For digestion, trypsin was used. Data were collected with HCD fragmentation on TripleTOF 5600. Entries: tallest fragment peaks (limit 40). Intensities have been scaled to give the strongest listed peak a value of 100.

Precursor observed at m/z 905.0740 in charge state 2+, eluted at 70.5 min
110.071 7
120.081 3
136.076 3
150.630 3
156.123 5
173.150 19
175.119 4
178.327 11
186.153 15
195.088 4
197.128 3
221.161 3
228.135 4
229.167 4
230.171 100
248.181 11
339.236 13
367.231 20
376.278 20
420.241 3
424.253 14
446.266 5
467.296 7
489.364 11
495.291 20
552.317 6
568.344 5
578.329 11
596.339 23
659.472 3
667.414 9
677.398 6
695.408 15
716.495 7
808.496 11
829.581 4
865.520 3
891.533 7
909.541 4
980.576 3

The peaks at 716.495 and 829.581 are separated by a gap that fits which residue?
The gap is 113.086, which matches leucine or isoleucine (L/I), residue mass 113.084.

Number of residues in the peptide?
14 residues in total.

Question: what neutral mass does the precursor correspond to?
1808.133 Da, which is the difference m/z − 1.00728 multiplied by 2.

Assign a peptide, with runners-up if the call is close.
(tmt)-HGATVLTALGGILK(tmt) (99%)

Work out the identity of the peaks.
{"376.28": "y1", "489.36": "y2", "659.47": "y4", "716.50": "y5", "829.58": "y6", "367.23": "b1", "424.25": "b2", "495.29": "b3", "596.34": "b4", "695.41": "b5", "808.50": "b6", "909.54": "b7", "980.58": "b8", "578.33": "b4-H2O", "677.40": "b5-H2O", "891.53": "b7-H2O", "446.27": "b7-H2O²⁺", "339.24": "a1", "467.30": "a3", "568.34": "a4", "667.41": "a5", "228.14": "internal LGG", "110.07": "imm H", "230.17": "intact tag"}